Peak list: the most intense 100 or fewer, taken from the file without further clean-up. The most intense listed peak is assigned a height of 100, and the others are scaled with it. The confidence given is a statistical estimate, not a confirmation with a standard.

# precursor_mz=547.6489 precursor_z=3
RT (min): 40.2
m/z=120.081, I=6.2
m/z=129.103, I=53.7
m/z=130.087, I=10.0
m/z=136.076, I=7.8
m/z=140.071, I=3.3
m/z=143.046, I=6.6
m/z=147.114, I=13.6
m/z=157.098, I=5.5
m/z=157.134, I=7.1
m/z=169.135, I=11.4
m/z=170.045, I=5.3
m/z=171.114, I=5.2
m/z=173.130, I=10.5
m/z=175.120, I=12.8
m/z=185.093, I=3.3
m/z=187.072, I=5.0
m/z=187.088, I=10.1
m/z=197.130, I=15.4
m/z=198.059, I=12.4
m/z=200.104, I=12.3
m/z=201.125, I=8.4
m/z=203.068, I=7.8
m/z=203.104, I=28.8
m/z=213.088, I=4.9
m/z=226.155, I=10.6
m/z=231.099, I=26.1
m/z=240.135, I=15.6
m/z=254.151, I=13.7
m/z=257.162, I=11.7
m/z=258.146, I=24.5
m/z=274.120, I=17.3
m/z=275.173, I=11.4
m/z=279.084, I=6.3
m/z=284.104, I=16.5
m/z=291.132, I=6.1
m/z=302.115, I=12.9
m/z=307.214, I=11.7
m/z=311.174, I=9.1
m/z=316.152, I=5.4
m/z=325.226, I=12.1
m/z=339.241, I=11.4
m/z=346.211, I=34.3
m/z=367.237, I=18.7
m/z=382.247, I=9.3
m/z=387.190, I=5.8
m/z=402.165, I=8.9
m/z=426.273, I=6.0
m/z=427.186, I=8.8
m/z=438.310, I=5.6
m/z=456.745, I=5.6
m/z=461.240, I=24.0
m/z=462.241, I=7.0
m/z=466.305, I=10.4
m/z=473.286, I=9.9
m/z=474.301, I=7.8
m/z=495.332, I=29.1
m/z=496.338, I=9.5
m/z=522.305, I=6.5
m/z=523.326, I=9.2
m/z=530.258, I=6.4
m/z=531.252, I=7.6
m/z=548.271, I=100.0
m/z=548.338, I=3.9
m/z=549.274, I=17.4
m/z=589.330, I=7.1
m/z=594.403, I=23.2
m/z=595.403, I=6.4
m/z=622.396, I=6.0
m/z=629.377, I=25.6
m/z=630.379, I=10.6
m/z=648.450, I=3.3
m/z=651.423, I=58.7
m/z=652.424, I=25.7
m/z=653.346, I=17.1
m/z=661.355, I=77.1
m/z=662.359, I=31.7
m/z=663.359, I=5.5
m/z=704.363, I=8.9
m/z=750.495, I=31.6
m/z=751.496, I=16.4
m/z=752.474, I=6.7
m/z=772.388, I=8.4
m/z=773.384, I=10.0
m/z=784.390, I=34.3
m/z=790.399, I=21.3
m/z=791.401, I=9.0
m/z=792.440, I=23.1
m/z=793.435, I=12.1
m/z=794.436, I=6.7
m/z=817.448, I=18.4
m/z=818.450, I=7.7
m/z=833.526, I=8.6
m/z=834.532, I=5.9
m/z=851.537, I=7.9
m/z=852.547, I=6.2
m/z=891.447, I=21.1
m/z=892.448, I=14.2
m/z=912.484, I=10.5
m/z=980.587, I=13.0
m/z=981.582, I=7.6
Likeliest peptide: KPVGLVGVTELSDAQK
Posterior probability: 0.99
Molecular formula: C72H125N19O24; Precursor error: +6.3 ppm; Bonds covered: 13 of 15; Protein match: SURP and G-patch domain-containing protein 1 (SUGP1, Q8IWZ8); Protein's organism: Homo sapiens; Residues whose order the peaks leave open: K1-P2, L11-S12
Identified fragments: 147.11: y1, 275.17: y2, 346.21: y3, 461.24: y4, 661.36: y6, 790.40: y7, 891.45: y8, 226.16: b2, 325.23: b3, 382.25: b4, 495.33: b5, 594.40: b6, 651.42: b7, 750.50: b8, 851.54: b9, 426.27: b9^2, 980.59: b10, 129.10: y1-H2O, 130.09: y1-NH3, 257.16: y2-H2O, 258.15: y2-NH3, 530.26: y5-H2O, 772.39: y7-H2O, 387.19: y7-NH3^2, 307.21: b3-H2O, 367.24: b8-NH3^2, 833.53: b9-H2O, 157.10: internal VG, 169.14: internal PV-CO, 171.11: internal GL, 173.13: internal VT-CO, 187.07: internal DA, 197.13: internal PV, 200.10: internal AQ, 201.13: internal VT, 203.07: internal SD, 203.10: internal TE-CO, 213.09: internal TE-H2O, 231.10: internal TE, 254.15: internal PVG, 316.15: internal LSD, 402.17: internal SDAQ, 466.31: internal PVGLV, 523.33: internal PVGLVG, 462.24: y4 isotope, 496.34: b5 isotope, 595.40: b6 isotope, 652.42: b7 isotope, 662.36: y6 isotope, 663.36: y6 2nd isotope, 751.50: b8 isotope, 791.40: y7 isotope, 834.53: b9-H2O isotope, 852.55: b9 isotope, 892.45: y8 isotope, 981.58: b10 isotope

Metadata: Sample origin: Homo sapiens. The experiment used HCD for fragmentation.